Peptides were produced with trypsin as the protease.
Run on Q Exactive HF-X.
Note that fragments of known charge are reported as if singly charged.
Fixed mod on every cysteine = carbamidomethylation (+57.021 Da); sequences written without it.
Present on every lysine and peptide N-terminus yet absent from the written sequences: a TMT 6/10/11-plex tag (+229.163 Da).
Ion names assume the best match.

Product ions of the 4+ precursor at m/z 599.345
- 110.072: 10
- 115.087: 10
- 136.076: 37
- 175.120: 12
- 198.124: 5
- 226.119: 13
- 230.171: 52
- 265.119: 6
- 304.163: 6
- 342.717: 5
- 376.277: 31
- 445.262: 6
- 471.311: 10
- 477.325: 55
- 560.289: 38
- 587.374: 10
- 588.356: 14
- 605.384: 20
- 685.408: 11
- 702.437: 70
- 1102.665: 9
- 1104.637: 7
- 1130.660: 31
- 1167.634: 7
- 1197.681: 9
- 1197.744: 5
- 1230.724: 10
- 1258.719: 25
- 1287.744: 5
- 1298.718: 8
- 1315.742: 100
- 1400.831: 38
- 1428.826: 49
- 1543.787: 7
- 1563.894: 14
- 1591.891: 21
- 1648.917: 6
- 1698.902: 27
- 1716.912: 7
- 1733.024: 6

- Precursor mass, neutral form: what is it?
  2393.351 Da [(m/z − 1.00728) × 4].

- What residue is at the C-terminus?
  Lysine, i.e. K.

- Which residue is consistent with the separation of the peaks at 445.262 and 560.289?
  Spacing 115.027 -> aspartate (D), residue mass 115.027.

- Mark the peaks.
  376.277 y(1)+
477.325 y(2)+
605.384 y(3)+
702.437 y(4)+
445.262 b(2)+
560.289 b(3)+
1130.660 b(6)+
1258.719 b(7)+
1315.742 b(8)+
1428.826 b(9)+
1591.891 b(10)+
587.374 y(3)-H2O+
588.356 y(3)-NH3+
685.408 y(4)-NH3+
342.717 y(4)-H2O++
1298.718 b(8)-NH3+
1102.665 a(6)+
1230.724 a(7)+
1287.744 a(8)+
1400.831 a(9)+
1563.894 a(10)+
1197.681 precursor++
198.124 internal-PQ-CO
226.119 internal-PQ
265.119 internal-YT
136.076 Imm-Y
230.171 tag ion

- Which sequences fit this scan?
  SQDVNKQGLYTPQTK (0.99)

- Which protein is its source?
  Kinetochore protein NDC80 homolog (NDC80, O14777), residues 21 to 35.

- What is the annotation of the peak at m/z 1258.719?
  m/z 1258.719 is assigned as b(7)+, that is, the first 7 residues (SQDVNKQ), charge 1+.